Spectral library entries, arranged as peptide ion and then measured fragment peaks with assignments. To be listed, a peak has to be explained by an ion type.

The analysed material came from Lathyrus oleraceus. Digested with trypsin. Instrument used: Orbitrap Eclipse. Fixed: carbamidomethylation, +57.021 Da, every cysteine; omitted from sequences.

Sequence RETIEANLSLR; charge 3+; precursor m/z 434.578
102.055 216 immonium E
175.119 570 y1
186.088 115 internal AN
201.123 163 internal LS
286.152 128 b2
288.204 218 y2
359.205 157 a3
375.236 851 y3
387.199 615 b3
472.289 363 a4
488.320 559 y4
500.283 713 b4
585.336 252 y5-NH3
601.331 266 a5
602.362 514 y5
629.326 999 b5
673.402 673 y6
700.362 338 b6
784.430 137 y7-H2O
785.415 224 y7-NH3
802.439 162 y7
814.405 379 b7
Estimated probability: 0.99

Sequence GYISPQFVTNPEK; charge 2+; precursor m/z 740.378
136.076 113 immonium Y
147.113 41 y1
157.097 31 internal SP-CO
173.129 31 internal IS-CO
185.093 26 internal SP
193.098 452 a2
201.124 148 internal IS
221.093 175 b2
226.119 165 internal PQ
227.103 25 internal PE
334.177 198 b3
373.208 228 y3
403.199 45 b4-H2O
421.210 172 b4
460.221 44 internal SPQF
470.225 26 y4-NH3
472.258 66 internal PQFV
472.748 55 y8-H2O++
487.253 122 y4
521.768 66 y9-NH3++
530.279 564 y9++
573.304 29 internal PQFVT
573.795 112 y10++
588.301 226 y5
834.438 408 y7
945.471 59 y8-NH3
962.496 122 y8
1042.521 47 y9-NH3
1059.548 999 y9
1128.568 27 y10-H2O
1146.580 639 y10
1259.664 69 y11
Estimated probability: 0.99

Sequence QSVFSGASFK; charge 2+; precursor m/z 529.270
84.044 185 immonium Q-NH3
84.081 209 immonium K-NH3
120.081 915 immonium F
129.102 384 y1-H2O
130.086 163 y1-NH3
147.113 245 y1
198.088 217 b2-H2O
216.098 126 b2
294.182 171 y2
297.157 136 b3-H2O
381.214 160 y3
509.272 331 y5
520.265 999 prec-H2O++
596.304 796 y6
743.373 745 y7
746.349 169 b8-H2O
842.439 300 y8
929.470 144 y9
Estimated probability: 0.99

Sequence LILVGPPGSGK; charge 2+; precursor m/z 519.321
84.081 32 immonium K-NH3
86.096 400 immonium L/I
127.086 38 internal GP-CO
129.102 59 y1-H2O
130.086 33 y1-NH3
147.113 64 y1
155.081 24 internal GP
185.165 175 internal LV-CO
199.181 802 a2
213.160 53 internal LV
227.176 499 b2
270.182 34 internal LVG
271.651 18 y6++
291.167 19 y3
326.245 16 internal ILV
340.260 210 b3
383.265 30 internal ILVG
396.187 37 internal PPGSG
427.230 17 y5-H2O
445.241 117 y5
524.285 41 y6-H2O
542.294 452 y6
581.305 81 y7-H2O
599.316 999 y7
698.384 432 y8
793.458 17 y9-H2O
811.468 574 y9
924.551 24 y10
Estimated probability: 0.99

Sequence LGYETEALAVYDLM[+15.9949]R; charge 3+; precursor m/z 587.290
136.075 351 immonium Y
143.117 88 a2
175.118 78 y1
201.123 166 internal DL-CO
229.118 142 internal DL
302.134 68 internal TEA
357.171 93 y5++
371.240 182 y3-CH4SO
435.237 213 y3
463.218 49 b4
486.266 219 y4-CH4SO
550.266 384 y4
649.331 707 y11++
693.311 81 b6
713.329 999 y5
736.353 64 a7
746.336 162 b7-H2O
748.399 353 y6-CH4SO
764.347 393 b7
812.399 367 y6
819.436 343 y7-CH4SO
859.423 69 b8-H2O
877.432 137 b8
883.435 292 y7
930.457 74 b9-H2O
948.470 114 b9
Estimated probability: 0.99